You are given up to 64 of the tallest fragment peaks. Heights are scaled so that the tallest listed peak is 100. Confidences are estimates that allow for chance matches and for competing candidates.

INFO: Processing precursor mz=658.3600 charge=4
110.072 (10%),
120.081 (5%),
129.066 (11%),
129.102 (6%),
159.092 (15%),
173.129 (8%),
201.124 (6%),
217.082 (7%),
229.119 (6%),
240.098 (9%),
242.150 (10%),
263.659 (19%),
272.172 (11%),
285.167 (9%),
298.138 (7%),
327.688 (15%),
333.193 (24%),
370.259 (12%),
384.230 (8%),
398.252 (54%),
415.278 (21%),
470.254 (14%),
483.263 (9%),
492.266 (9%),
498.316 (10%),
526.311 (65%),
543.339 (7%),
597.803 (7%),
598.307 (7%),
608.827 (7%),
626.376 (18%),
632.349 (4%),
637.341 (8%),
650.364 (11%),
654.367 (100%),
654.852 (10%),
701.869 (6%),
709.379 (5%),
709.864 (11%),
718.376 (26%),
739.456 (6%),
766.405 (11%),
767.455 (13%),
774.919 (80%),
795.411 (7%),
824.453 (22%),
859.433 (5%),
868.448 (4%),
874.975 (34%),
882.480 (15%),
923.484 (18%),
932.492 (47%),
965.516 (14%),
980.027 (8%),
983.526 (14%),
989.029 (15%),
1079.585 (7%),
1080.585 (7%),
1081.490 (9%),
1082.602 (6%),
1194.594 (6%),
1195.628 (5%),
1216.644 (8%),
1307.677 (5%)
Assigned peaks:
- 110.072: imm(H)
- 129.066: internal AG
- 129.102: y_1-H2O
- 159.092: imm(W)
- 173.129: internal TV-CO
- 201.124: internal TV
- 217.082: internal DT
- 229.119: internal LD
- 242.150: internal LQ
- 263.659: b_5^2
- 285.167: b_3
- 327.688: b_6^2
- 333.193: y_2
- 370.259: a_4
- 384.230: b_7^2
- 398.252: b_4
- 470.254: y_3
- 483.263: b_9-H2O^2
- 492.266: b_9^2
- 498.316: a_5
- 526.311: b_5
- 597.803: y_9^2
- 598.307: y_9^2 M+1
- 626.376: a_6
- 637.341: b_6-NH3
- 654.367: b_6
- 709.864: y_11-NH3^2
- 718.376: y_11^2
- 739.456: a_7
- 766.405: y_12-NH3^2
- 767.455: b_7
- 774.919: y_12^2
- 795.411: y_6
- 824.453: y_13^2
- 874.975: y_14^2
- 882.480: b_8
- 923.484: y_15-H2O^2
- 932.492: y_15^2
- 965.516: b_9-H2O
- 980.027: y_16-H2O^2
- 983.526: b_9
- 989.029: y_16^2
- 1082.602: b_10
- 1194.594: y_9
- 1307.677: y_10
ID: RAGLQQLDTVLQLNERPVEHWK, firm
Protein: Regulator of G-protein signaling 3 (RGS3, P49796); Location: 332-353; Order taken from the database: R1-G3, N14-R16, P17-E19, W21-K22

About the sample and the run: Species: Homo sapiens. Fragmentation was done with HCD.